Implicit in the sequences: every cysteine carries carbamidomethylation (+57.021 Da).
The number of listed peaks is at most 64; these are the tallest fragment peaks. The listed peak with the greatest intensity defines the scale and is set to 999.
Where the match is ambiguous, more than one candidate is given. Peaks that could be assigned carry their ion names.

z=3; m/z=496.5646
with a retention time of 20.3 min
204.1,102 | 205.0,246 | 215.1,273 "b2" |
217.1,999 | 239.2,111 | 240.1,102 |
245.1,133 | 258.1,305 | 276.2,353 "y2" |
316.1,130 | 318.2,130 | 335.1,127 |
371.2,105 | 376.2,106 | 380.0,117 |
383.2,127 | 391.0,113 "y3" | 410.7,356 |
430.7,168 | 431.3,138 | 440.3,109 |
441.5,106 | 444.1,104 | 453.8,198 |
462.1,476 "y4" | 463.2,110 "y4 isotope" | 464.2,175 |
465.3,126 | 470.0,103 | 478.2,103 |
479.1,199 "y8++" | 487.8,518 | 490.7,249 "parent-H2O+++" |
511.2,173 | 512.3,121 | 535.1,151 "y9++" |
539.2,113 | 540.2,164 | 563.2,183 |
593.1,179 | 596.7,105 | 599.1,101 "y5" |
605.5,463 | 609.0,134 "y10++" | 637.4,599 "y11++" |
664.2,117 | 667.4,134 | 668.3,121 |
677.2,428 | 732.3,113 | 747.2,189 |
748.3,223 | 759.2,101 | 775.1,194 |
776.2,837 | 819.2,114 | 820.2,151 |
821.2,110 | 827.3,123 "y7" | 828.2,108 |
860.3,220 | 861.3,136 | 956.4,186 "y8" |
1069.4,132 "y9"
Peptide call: TLGM[Oxidation]IENNHADEK (prob. 0.99)
PTMs: oxidation on M4
Chemical formula: C60H98N18O24S
Precursor error: -0.2 ppm
Matched intensity: 25%
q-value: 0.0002
Protein: Probable inactive metalloprotease YmfF (ymfF, O31764)

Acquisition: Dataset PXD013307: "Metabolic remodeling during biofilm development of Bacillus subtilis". Sample: Bacillus subtilis subsp. subtilis NCIB 3610 = ATCC 6051 = DSM 10. Sample details: strain: NCIB 3610; material: pellicle biofilm cells; time: 28 h. Proteolysis was carried out with trypsin. Fragmentation method: HCD. Fragment masses are of low resolution, good to about 0.5 m/z.